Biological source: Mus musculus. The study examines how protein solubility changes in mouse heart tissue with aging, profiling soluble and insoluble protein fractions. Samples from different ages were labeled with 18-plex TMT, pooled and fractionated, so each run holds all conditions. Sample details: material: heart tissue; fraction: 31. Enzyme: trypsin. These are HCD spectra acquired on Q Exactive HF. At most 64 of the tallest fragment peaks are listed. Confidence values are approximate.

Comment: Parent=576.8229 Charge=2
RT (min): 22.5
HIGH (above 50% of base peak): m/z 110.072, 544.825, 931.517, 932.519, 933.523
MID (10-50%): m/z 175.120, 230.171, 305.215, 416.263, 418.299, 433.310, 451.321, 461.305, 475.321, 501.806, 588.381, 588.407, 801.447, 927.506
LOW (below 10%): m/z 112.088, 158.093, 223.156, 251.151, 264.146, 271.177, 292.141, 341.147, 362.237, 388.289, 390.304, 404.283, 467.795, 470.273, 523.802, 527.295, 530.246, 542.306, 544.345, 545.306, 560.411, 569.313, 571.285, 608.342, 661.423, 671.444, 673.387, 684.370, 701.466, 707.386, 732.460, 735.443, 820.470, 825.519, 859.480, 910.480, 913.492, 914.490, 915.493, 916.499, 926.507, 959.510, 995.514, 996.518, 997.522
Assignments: 175.120 is y1 +R | 416.263 is y3 +QL | 545.306 is y4 +E | 362.237 is b1 +(tmtpro)-G | 461.305 is b2 +V | 608.342 is b3 +M(ox) | 158.093 is y1-NH3 | 271.177 is y2-NH3 | 527.295 is y4-H2O | 544.345 is b3-CH4SO | 673.387 is b4-CH4SO | 801.447 is b5-CH4SO | 433.310 is a2 | 544.825 is precursor-CH4SO^2+ | 112.088 is R-NH3 immonium | 305.215 is cleaved tag
Suggested sequence: (tmtpro)-GVM(ox)EQLR - 99%
Modified residues: a TMTpro tag on the N-terminus and oxidation on M3
Theoretical neutral mass: 1151.6293 Da
Precursor mass error: +1.7 ppm
Intensity explained: 33%
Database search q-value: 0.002
Organism: Mus musculus
Stretches of unproven order: Q5-L6